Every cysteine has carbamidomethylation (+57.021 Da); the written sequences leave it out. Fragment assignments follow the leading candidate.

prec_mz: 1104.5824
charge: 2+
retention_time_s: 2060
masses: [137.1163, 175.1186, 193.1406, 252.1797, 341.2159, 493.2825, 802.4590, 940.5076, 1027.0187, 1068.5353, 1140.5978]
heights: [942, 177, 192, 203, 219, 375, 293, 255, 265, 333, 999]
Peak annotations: 137.1163 is y1-18, 252.1797 is y2, 341.2159 is int LQV, 493.2825 is y5, 940.5076 is b9, 1068.5353 is b10, 1140.5978 is y11
Likeliest peptide: K(+8.01)LQVYEGGGQPPPQDLPGSPK(+8.01)
Probability: 0.60
Lower-ranked matches: other [0.40]
Measured neutral mass: 2207.150 Da

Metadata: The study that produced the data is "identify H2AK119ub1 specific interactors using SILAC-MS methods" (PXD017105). The sample derives from Homo sapiens. Sample details: strain: HEK293T; material: nuclear extract pull-down; extract: mononucleosome pull-down, in-gel digest; bait: H2AK119ub1 mononucleosome and unmodified H2A mononucleosome mixed. The proteins had been digested by trypsin. Acquisition: HCD on Q Exactive.